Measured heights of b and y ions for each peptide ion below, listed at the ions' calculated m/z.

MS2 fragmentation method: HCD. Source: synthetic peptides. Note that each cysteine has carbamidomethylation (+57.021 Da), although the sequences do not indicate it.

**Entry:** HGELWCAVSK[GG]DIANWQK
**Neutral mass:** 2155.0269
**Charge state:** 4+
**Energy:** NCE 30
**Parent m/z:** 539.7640
#mz | I (%) | annotation
147.113 | 30 | y1
195.088 | 7 | b2
275.171 | 14 | y2
312.150 | 33 | b5++
324.130 | 32 | b3
380.211 | 4 | y6++
392.166 | 12 | b6++
437.214 | 100 | b4
461.251 | 23 | y3
511.921 | 4 | y12+++
558.793 | 20 | y8++
575.294 | 43 | y4
602.309 | 68 | y9++
623.294 | 51 | b5
646.331 | 65 | y5
651.844 | 35 | y10++
687.362 | 31 | y11++
699.317 | 11 | b11++
759.415 | 30 | y6
767.378 | 26 | y12++
783.324 | 22 | b6
854.361 | 29 | b7
874.442 | 48 | y7
953.430 | 12 | b8
1040.462 | 6 | b9
1116.580 | 10 | y8
1203.612 | 18 | y9

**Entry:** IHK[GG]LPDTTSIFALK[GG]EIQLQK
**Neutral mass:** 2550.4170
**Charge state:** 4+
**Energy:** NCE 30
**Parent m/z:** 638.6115
#mz | I (%) | annotation
147.113 | 42 | y1
165.101 | 3 | b3+++
251.150 | 56 | b2
275.171 | 33 | y2
303.690 | 8 | b4++
352.216 | 7 | b5++
388.255 | 42 | y3
409.730 | 21 | b6++
460.253 | 16 | b7++
493.288 | 34 | b3
500.793 | 38 | y7++
510.777 | 12 | b8++
516.314 | 52 | y4
554.293 | 24 | b9++
557.335 | 44 | y8++
592.854 | 30 | y9++
606.372 | 64 | b4
610.835 | 23 | b10++
629.398 | 51 | y5
649.358 | 13 | y16+++
666.388 | 58 | y10++
684.370 | 30 | b11++
719.888 | 28 | b12++
722.930 | 14 | y11++
758.441 | 100 | y6
766.446 | 22 | y12++
776.430 | 18 | b13++
816.970 | 16 | y13++
818.452 | 17 | b6
867.493 | 9 | y14++
919.500 | 10 | b7
925.007 | 5 | y15++
962.020 | 4 | b15++
973.533 | 13 | y16++
1000.579 | 54 | y7
1107.579 | 8 | b9
1113.663 | 20 | y8
1184.700 | 17 | y9
1220.663 | 5 | b10
1331.768 | 14 | y10

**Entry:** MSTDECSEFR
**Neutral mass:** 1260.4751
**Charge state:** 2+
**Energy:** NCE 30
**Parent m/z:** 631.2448
#mz | I (%) | annotation
175.119 | 14 | y1
219.080 | 36 | b2
320.127 | 2 | b3
322.187 | 29 | y2
435.154 | 9 | b4
451.230 | 10 | y3
522.209 | 12 | y8++
538.262 | 37 | y4
564.197 | 2 | b5
565.725 | 3 | y9++
698.293 | 83 | y5
827.335 | 74 | y6
942.362 | 88 | y7
1043.410 | 100 | y8
1130.442 | 93 | y9

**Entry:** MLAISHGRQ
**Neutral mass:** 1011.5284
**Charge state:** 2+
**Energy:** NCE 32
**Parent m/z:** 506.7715
#mz | I (%) | annotation
147.076 | 53 | y1
245.132 | 46 | b2
292.649 | 14 | y5++
303.178 | 7 | y2
316.169 | 46 | b3
349.191 | 12 | y6++
360.199 | 20 | y3
384.709 | 20 | y7++
441.251 | 15 | y8++
584.290 | 85 | y5
697.374 | 34 | y6
768.411 | 100 | y7
881.495 | 17 | y8

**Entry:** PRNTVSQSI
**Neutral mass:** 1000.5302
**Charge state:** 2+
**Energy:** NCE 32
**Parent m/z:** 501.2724
#mz | I (%) | annotation
132.102 | 44 | y1
219.134 | 75 | y2
235.130 | 9 | b4++
254.161 | 12 | b2
284.664 | 11 | b5++
328.180 | 12 | b6++
347.193 | 4 | y3
368.204 | 5 | b3
392.209 | 13 | b7++
434.225 | 4 | y4
435.725 | 10 | b8++
469.252 | 37 | b4
533.293 | 3 | y5
568.320 | 83 | b5
655.352 | 58 | b6
783.411 | 100 | b7
870.443 | 24 | b8

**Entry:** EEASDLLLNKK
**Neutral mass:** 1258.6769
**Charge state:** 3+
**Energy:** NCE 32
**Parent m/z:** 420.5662
#mz | I (%) | annotation
147.113 | 13 | y1
251.671 | 5 | y4++
259.092 | 7 | b2
275.208 | 25 | y2
308.213 | 9 | y5++
330.130 | 1 | b3
364.755 | 20 | y6++
389.251 | 45 | y3
422.269 | 17 | y7++
465.785 | 46 | y8++
501.303 | 31 | y9++
502.335 | 100 | y4
532.189 | 4 | b5
615.419 | 77 | y5
728.503 | 30 | y6
843.530 | 24 | y7
930.562 | 8 | y8

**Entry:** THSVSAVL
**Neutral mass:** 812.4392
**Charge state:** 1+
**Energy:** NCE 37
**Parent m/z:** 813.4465
#mz | I (%) | annotation
239.114 | 100 | b2
326.146 | 46 | b3
425.214 | 5 | b4
512.246 | 5 | b5
583.283 | 7 | b6
682.352 | 2 | b7

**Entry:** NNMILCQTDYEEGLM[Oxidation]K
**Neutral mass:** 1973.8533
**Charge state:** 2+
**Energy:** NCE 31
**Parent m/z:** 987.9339
#mz | I (%) | annotation
229.093 | 100 | b2
294.148 | 10 | y2
360.134 | 93 | b3
464.254 | 17 | y4
473.218 | 19 | b4
593.296 | 10 | y5
695.287 | 2 | y11++
722.339 | 7 | y6
885.402 | 9 | y7
1000.429 | 7 | y8
1101.477 | 11 | y9
1229.535 | 5 | y10
1389.566 | 14 | y11
1502.650 | 14 | y12

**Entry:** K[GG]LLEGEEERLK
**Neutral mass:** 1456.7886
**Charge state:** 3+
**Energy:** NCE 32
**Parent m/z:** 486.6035
#mz | I (%) | annotation
147.113 | 22 | y1
208.653 | 8 | y3++
260.197 | 8 | y2
337.695 | 10 | y5++
356.229 | 14 | b2
416.298 | 12 | y3
430.727 | 27 | y7++
469.313 | 15 | b3
495.249 | 33 | y8++
545.341 | 25 | y4
551.791 | 100 | y9++
598.356 | 6 | b4
608.333 | 48 | y10++
655.377 | 9 | b5
674.383 | 43 | y5
803.426 | 7 | y6
860.447 | 69 | y7
989.490 | 39 | y8
1102.574 | 18 | y9
1215.658 | 7 | y10